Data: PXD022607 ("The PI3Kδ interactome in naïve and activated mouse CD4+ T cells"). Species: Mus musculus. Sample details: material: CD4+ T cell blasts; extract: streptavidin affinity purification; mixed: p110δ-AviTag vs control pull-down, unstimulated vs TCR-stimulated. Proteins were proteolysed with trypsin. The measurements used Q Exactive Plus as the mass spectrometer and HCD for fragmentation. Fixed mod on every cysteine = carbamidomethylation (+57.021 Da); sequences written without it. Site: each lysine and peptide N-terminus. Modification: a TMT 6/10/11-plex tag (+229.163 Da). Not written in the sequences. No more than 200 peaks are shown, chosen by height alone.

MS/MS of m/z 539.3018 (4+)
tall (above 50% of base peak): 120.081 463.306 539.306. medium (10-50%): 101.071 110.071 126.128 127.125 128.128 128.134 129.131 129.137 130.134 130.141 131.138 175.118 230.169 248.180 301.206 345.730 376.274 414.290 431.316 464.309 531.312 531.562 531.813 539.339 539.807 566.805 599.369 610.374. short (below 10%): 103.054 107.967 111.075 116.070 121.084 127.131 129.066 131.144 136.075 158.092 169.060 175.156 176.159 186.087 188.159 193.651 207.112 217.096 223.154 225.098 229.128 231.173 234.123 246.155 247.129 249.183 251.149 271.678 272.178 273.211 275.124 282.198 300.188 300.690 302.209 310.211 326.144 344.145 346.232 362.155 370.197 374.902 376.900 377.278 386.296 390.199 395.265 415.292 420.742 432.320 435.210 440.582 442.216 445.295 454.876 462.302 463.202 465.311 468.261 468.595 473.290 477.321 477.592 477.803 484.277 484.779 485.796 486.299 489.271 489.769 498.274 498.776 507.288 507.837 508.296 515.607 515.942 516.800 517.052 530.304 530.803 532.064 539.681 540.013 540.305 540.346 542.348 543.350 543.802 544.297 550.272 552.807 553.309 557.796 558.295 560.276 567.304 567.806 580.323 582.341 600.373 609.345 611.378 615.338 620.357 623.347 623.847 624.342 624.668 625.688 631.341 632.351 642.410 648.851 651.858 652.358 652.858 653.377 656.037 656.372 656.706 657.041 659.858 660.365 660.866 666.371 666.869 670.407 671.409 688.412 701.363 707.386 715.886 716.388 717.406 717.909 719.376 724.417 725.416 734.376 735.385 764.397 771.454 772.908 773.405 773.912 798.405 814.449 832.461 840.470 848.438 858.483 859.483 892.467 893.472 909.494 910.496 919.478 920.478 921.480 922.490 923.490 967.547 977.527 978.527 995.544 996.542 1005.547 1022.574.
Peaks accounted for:
mz,ion
376.274,y1 +K
463.306,y2 +S
610.374,y3 +F
724.417,y4 +N
909.494,y6 +GQ
1022.574,y7 +L
580.323,y8(2+) +H
648.851,y9(2+) +H
301.206,b1 +A
414.290,b2 +I
542.348,b3 +Q
599.369,b4 +G
670.407,b5 +A
771.454,b6 +T
858.483,b7 +S
995.544,b8 +H
498.274,b8(2+)
566.805,b9(2+) +H
623.347,b10(2+) +L
651.858,b11(2+) +G
715.886,b12(2+) +Q
477.592,b12(3+)
772.908,b13(2+) +N
515.607,b13(3+)
445.295,y2-H2O
223.154,y2-H2O(2+)
707.386,y4-NH3
892.467,y6-NH3
1005.547,y7-NH3
734.376,y11-NH3(2+)
798.405,y13-NH3(2+)
582.341,b4-NH3
653.377,b5-NH3
840.470,b7-H2O
977.527,b8-H2O
489.271,b8-H2O(2+)
557.796,b9-H2O(2+)
558.295,b9-NH3(2+)
764.397,b13-NH3(2+)
273.211,a1
386.296,a2
642.410,a5
967.547,a8
129.066,int GA
158.092,int QG-CO
186.087,int QG
225.098,int SH
247.129,int HH-CO
251.149,int HL
275.124,int HH
326.144,int TSH
344.145,int SHH-H2O
362.155,int SHH
463.202,int TSHH
101.071,immonium Q
110.071,immonium H
120.081,immonium F
230.169,cleaved tag
126.128,reporter ion
127.125,reporter ion
127.131,reporter ion
128.128,reporter ion
128.134,reporter ion
129.131,reporter ion
129.137,reporter ion
130.134,reporter ion
130.141,reporter ion
131.138,reporter ion
131.144,reporter ion
111.075,immonium H M+1
121.084,immonium F M+1
231.173,cleaved tag M+1
302.209,b1 M+1
377.278,y1 M+1
415.292,b2 M+1
464.309,y2 M+1
465.311,y2 M+2
489.769,b8-H2O(2+) M+1
498.776,b8(2+) M+1
515.942,b13(3+) M+1
543.350,b3 M+1
567.304,b9(2+) M+1
567.806,b9(2+) M+2
600.373,b4 M+1
611.378,y3 M+1
623.847,b10(2+) M+1
652.358,b11(2+) M+1
652.858,b11(2+) M+2
671.409,b5 M+1
716.388,b12(2+) M+1
725.416,y4 M+1
773.405,b13(2+) M+1
773.912,b13(2+) M+2
859.483,b7 M+1
893.472,y6-NH3 M+1
910.496,y6 M+1
978.527,b8-H2O M+1
996.542,b8 M+1
Match: AIQGATSHHLGQNFSK
Confidence in the match: confident, 99%
Runners-up: none close
PTMs: only the fixed ones | Calculated monoisotopic mass: 2153.1747 Da | Mass error: +1.6 ppm | Share of listed intensity explained: 61% | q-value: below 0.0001 | Observed mass: 2153.178 Da